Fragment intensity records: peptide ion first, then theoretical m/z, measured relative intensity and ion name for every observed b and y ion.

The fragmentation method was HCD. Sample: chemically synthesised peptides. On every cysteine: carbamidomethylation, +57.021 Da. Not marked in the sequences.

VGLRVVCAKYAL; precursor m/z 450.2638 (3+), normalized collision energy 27
mz 132.102 intens 5 = y_1;
mz 157.097 intens 4 = b_2;
mz 203.139 intens 2 = y_2;
mz 263.179 intens 1 = b_5++;
mz 366.202 intens 2 = y_3;
mz 426.282 intens 3 = b_4;
mz 494.297 intens 3 = y_4;
mz 525.351 intens 9 = b_5;
mz 540.305 intens 4 = y_9++;
mz 565.334 intens 6 = y_5;
mz 573.826 intens 3 = b_10++;
mz 596.847 intens 17 = y_10++;
mz 609.345 intens 8 = b_11++;
mz 624.419 intens 6 = b_6;
mz 625.358 intens 100 = y_11++;
mz 725.365 intens 7 = y_6;
mz 855.487 intens 2 = b_8

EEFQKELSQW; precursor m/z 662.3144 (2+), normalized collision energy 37
mz 205.097 intens 100 = y_1;
mz 259.092 intens 68 = b_2;
mz 333.156 intens 13 = y_2;
mz 406.161 intens 14 = b_3;
mz 420.188 intens 9 = y_3;
mz 533.272 intens 42 = y_4;
mz 534.219 intens 6 = b_4;
mz 790.409 intens 26 = y_6;
mz 791.357 intens 36 = b_6;
mz 904.441 intens 12 = b_7;
mz 918.468 intens 5 = y_7;
mz 1065.536 intens 7 = y_8;
mz 1119.532 intens 4 = b_9

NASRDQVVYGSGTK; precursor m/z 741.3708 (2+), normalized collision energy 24
mz 147.113 intens 30 = y_1;
mz 248.160 intens 22 = y_2;
mz 305.182 intens 30 = y_3;
mz 392.214 intens 22 = y_4;
mz 429.220 intens 9 = b_4;
mz 449.235 intens 60 = y_5;
mz 544.247 intens 26 = b_5;
mz 545.767 intens 12 = b_10++;
mz 612.299 intens 95 = y_6;
mz 648.831 intens 16 = y_12++;
mz 668.318 intens 20 = b_13++;
mz 672.306 intens 10 = b_6;
mz 684.349 intens 13 = y_13++;
mz 711.367 intens 43 = y_7;
mz 771.374 intens 34 = b_7;
mz 810.436 intens 9 = y_8;
mz 870.443 intens 100 = b_8;
mz 938.494 intens 28 = y_9;
mz 1033.506 intens 65 = b_9;
mz 1053.521 intens 10 = y_10;
mz 1090.528 intens 20 = b_10;
mz 1177.560 intens 27 = b_11;
mz 1234.581 intens 23 = b_12;
mz 1335.629 intens 19 = b_13